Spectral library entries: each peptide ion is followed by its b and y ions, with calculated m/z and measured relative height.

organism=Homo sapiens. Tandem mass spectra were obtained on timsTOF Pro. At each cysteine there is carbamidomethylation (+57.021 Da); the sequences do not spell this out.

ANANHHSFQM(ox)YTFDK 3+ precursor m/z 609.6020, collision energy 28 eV
(262.140, 74) (y2)
(366.662, 81) (b7^2+)
(504.226, 100) (b9^2+)
(508.226, 53) (b5)
(510.256, 44) (y4)
(548.244, 93) (y8^2+)
(577.743, 92) (b10^2+)
(645.285, 49) (b6)
(659.275, 32) (b11^2+)
(673.319, 50) (y5)
(732.317, 28) (b7)
(820.355, 21) (y6)
(821.359, 72) (y13^2+)
(879.386, 47) (b8)
(948.413, 10) (y7)
(1182.514, 27) (y9)

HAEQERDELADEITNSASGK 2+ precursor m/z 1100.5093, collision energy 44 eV
(291.166, 81) (y3)
(563.278, 79) (y6)
(595.247, 70) (b5)
(664.326, 66) (y7)
(777.410, 55) (y8)
(906.453, 40) (y9)
(1092.517, 100) (y11)

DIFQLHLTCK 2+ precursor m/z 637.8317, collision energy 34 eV
(307.143, 52) (y2)
(376.187, 34) (b3)
(408.191, 52) (y3)
(504.245, 33) (b4)
(521.275, 50) (y4)
(617.329, 52) (b5)
(658.334, 36) (y5)
(754.388, 47) (b6)
(771.418, 100) (y6)
(867.472, 39) (b7)
(899.477, 29) (y7)
(968.520, 28) (b8)
(1046.545, 43) (y8)

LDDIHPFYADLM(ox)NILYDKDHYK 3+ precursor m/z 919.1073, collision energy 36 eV
(310.176, 52) (y2)
(344.145, 37) (b3)
(345.682, 90) (y5^2+)
(447.235, 66) (y3)
(594.272, 43) (b10^2+)
(594.288, 68) (b5)
(597.811, 41) (y9^2+)
(650.814, 61) (b11^2+)
(784.893, 100) (y12^2+)
(805.384, 22) (y6)
(837.895, 59) (b14^2+)
(838.409, 64) (b7)
(968.447, 8) (y7)
(1081.517, 61) (y17^2+)
(1081.531, 45) (y8)
(1097.530, 48) (b18^2+)
(1155.043, 34) (b19^2+)
(1187.537, 17) (b10)
(1194.615, 29) (y9)
(1305.104, 25) (b21^2+)
(1308.658, 41) (y10)

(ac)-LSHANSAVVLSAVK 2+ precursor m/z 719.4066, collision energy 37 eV
(243.134, 90) (b2)
(246.181, 63) (y2)
(380.193, 100) (b3)
(404.250, 58) (y4)
(451.230, 100) (b4)
(517.334, 70) (y5)
(565.273, 100) (b5)
(616.403, 24) (y6)
(652.305, 92) (b6)
(715.471, 13) (y7)
(723.342, 29) (b7)
(786.508, 65) (y8)
(822.410, 63) (b8)
(873.540, 59) (y9)
(921.479, 35) (b9)
(987.583, 12) (y10)
(1034.563, 50) (b10)
(1058.620, 42) (y11)
(1195.679, 43) (y12)
(1282.711, 67) (y13)

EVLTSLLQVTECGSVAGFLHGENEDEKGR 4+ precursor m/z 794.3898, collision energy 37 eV
(342.202, 53) (b3)
(585.760, 59) (y10^2+)
(604.305, 9) (y5)
(643.366, 30) (b6)
(744.347, 100) (y13^2+)
(779.866, 63) (y14^2+)
(829.400, 46) (y15^2+)
(872.916, 77) (y16^2+)
(901.427, 47) (y17^2+)
(976.433, 11) (y8)
(981.442, 61) (y18^2+)
(1033.454, 10) (y9)
(1045.964, 46) (y19^2+)
(1096.487, 75) (y20^2+)
(1210.051, 33) (y22^2+)

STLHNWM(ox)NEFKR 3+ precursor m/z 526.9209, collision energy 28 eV
(303.214, 53) (y2)
(347.188, 55) (y5^2+)
(420.705, 62) (y6^2+)
(439.230, 23) (b4)
(450.282, 75) (y3)
(513.745, 46) (y7^2+)
(553.273, 65) (b5)
(570.766, 51) (y8^2+)
(579.325, 38) (y4)
(639.296, 100) (y9^2+)
(693.368, 74) (y5)
(695.838, 90) (y10^2+)
(739.352, 38) (b6)
(746.362, 48) (y11^2+)
(840.403, 43) (y6)
(886.388, 9) (b7)
(1026.483, 21) (y7)
(1129.473, 10) (b9)

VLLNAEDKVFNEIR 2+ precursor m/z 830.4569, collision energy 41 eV
(213.160, 67) (b2)
(288.203, 71) (y2)
(326.244, 92) (b3)
(417.246, 47) (y3)
(440.287, 70) (b4)
(511.324, 86) (b5)
(531.289, 100) (y4)
(640.366, 25) (b6)
(678.357, 69) (y5)
(755.393, 69) (b7)
(777.425, 49) (y6)
(883.488, 19) (b8)
(905.520, 51) (y7)
(982.557, 71) (b9)
(1020.547, 22) (y8)
(1149.590, 58) (y9)
(1220.627, 8) (y10)
(1334.670, 18) (y11)
(1372.711, 36) (b12)
(1447.754, 19) (y12)

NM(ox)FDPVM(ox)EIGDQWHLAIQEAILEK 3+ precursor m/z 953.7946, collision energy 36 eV
(262.086, 63) (b2)
(389.239, 46) (y3)
(409.154, 100) (b3)
(524.181, 65) (b4)
(573.361, 63) (y5)
(702.403, 12) (y6)
(725.906, 26) (y12^2+)
(830.462, 21) (y7)
(847.449, 13) (y14^2+)
(867.338, 31) (b7)
(875.960, 67) (y15^2+)
(932.502, 58) (y16^2+)
(943.546, 35) (y8)
(1014.583, 64) (y9)
(1070.541, 61) (y18^2+)
(1079.490, 10) (b18^2+)
(1109.464, 32) (b9)
(1120.075, 26) (y19^2+)
(1127.667, 63) (y10)
(1168.601, 69) (y20^2+)
(1179.530, 42) (b20^2+)
(1226.115, 42) (y21^2+)
(1299.649, 58) (y22^2+)

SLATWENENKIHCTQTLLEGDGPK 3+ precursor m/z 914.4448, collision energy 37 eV
(301.187, 11) (y3)
(373.208, 95) (b4)
(465.251, 66) (y9^2+)
(473.235, 75) (y5)
(559.287, 22) (b5)
(579.804, 11) (y11^2+)
(587.280, 81) (b10^2+)
(602.278, 26) (y6)
(688.330, 56) (b6)
(712.352, 100) (b12^2+)
(715.362, 72) (y7)
(728.348, 65) (y13^2+)
(792.367, 67) (b13^2+)
(802.373, 61) (b7)
(828.446, 94) (y8)
(906.920, 72) (b15^2+)
(929.494, 35) (y9)
(957.444, 81) (b16^2+)
(970.481, 68) (y17^2+)
(1013.986, 40) (b17^2+)
(1027.502, 39) (y18^2+)
(1057.552, 55) (y10)
(1092.024, 59) (y19^2+)
(1158.600, 11) (y11)
(1185.063, 80) (y20^2+)
(1221.074, 56) (b21^2+)
(1235.587, 62) (y21^2+)
(1286.638, 51) (b11)
(1298.111, 11) (b23^2+)
(1318.631, 23) (y12)
(1455.690, 43) (y13)

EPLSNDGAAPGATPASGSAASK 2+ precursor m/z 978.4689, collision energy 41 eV
(305.182, 48) (y3)
(340.187, 19) (b3)
(376.219, 100) (y4)
(427.219, 50) (b4)
(520.273, 28) (y6)
(541.262, 32) (b5)
(607.305, 48) (y7)
(656.289, 62) (b6)
(678.342, 32) (y8)
(713.310, 39) (b7)
(775.394, 37) (y9)
(784.347, 38) (b8)
(855.384, 20) (b9)
(876.442, 50) (y10)
(952.437, 21) (b10)
(1004.501, 28) (y12)
(1080.496, 10) (b12)
(1101.553, 54) (y13)
(1172.591, 25) (y14)
(1181.543, 47) (b13)
(1300.649, 21) (y16)
(1349.633, 48) (b15)

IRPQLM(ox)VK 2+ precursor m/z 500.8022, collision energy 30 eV
(246.181, 58) (y2)
(270.192, 64) (b2)
(393.217, 29) (y3)
(495.304, 89) (b4)
(506.301, 38) (y4)
(608.388, 100) (b5)
(634.359, 29) (y5)
(731.412, 40) (y6)
(755.423, 58) (b6)
(854.492, 37) (b7)

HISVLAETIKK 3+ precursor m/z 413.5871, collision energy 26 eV
(251.150, 39) (b2)
(275.208, 100) (y2)
(338.182, 49) (b3)
(388.292, 49) (y3)
(437.251, 31) (b4)
(489.340, 33) (y4)
(550.335, 41) (b5)
(618.382, 40) (y5)
(621.372, 34) (b6)
(689.419, 81) (y6)
(802.503, 77) (y7)